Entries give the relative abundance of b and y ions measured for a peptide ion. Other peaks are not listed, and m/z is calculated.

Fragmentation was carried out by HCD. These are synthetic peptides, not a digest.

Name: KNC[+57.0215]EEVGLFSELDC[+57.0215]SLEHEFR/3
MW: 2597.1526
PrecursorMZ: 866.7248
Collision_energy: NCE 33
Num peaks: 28
175.119 866 y1
226.119 211 y3++
243.145 122 b2
294.648 266 y4++
322.187 855 y2
403.176 111 b3
409.179 122 b7++
451.230 500 y3
459.227 178 y7++
465.721 100 b8++
539.243 422 y8++
582.771 89 b10++
588.289 999 y4
596.756 289 y9++
653.298 244 y10++
661.261 255 b5
717.331 711 y5
760.329 344 b6
761.336 389 y12++
817.351 622 b7
830.416 411 y6
917.448 600 y7
919.923 122 y15++
930.435 833 b8
1077.478 699 y8
1192.505 610 y9
1293.578 155 b11
1305.589 233 y10

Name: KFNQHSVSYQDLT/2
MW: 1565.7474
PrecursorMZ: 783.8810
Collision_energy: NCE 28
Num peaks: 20
120.066 20 y1
233.150 40 y2
276.171 10 b2
371.685 10 b6++
421.219 20 b7++
464.735 50 b8++
476.235 30 y4
518.272 10 b4
546.267 60 b9++
610.296 160 b10++
639.298 10 y5
655.331 90 b5
667.810 999 b11++
724.352 270 b12++
742.363 40 b6
841.432 120 b7
928.464 50 b8
1091.527 60 b9
1219.585 30 b10
1334.612 20 b11

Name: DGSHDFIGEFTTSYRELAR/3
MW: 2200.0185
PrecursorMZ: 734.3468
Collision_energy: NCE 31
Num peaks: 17
173.056 43 b2
175.119 152 y1
359.240 65 y3
397.147 217 b4
512.174 261 b5
548.791 43 y9++
622.325 174 y10++
659.242 195 b6
686.846 43 y11++
715.357 847 y12++
771.899 543 y13++
829.348 22 b8
845.433 760 y14++
902.947 999 y15++
958.390 43 b9
971.476 109 y16++
1014.992 43 y17++